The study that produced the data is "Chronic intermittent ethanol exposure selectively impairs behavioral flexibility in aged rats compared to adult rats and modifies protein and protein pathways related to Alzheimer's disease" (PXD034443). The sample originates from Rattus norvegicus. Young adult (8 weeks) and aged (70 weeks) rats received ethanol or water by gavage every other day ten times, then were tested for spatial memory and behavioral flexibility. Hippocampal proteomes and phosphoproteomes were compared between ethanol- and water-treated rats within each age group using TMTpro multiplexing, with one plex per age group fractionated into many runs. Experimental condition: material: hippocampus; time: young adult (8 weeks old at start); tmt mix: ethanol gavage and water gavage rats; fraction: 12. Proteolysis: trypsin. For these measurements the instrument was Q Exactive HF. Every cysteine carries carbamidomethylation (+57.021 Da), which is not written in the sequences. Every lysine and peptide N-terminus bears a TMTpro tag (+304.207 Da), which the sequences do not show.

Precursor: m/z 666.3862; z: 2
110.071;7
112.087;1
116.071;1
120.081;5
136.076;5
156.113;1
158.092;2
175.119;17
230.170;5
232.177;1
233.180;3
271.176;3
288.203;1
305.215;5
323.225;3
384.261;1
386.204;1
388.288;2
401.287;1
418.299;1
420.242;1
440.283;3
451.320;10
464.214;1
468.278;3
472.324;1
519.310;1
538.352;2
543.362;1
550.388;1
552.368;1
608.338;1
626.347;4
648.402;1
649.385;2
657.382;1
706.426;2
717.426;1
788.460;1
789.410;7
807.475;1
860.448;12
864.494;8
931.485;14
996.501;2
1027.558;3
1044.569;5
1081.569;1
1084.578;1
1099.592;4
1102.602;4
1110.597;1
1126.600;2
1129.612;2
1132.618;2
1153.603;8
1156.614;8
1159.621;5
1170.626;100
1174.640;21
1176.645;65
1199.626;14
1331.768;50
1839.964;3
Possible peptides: {"YGTYAALLR": "99%"}
Formula: C56[13C]7H99N13[15N]2O16
Monoisotopic mass: 1330.7570 Da
Precursor error: +0.7 ppm
Matched intensity: 34%
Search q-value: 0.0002
Neutral mass: 1330.758 Da
Ion assignments:
* 112.087 = R-NH3 immonium
* 136.076 = Y immonium
* 158.092 = y_1-NH3
* 175.119 = y_1
* 271.176 = y_2-NH3
* 288.203 = y_2
* 305.215 = whole tag
* 384.261 = y_3-NH3
* 401.287 = y_3
* 440.283 = a_1
* 468.278 = b_1
* 472.324 = y_4
* 543.362 = y_5
* 608.338 = b_3-H2O
* 626.347 = b_3
* 657.382 = precursor-H2O^2
* 706.426 = y_6
* 789.410 = b_4
* 807.475 = y_7
* 860.448 = b_5
* 864.494 = y_8
* 931.485 = b_6
* 1044.569 = b_7
* 1331.768 = precursor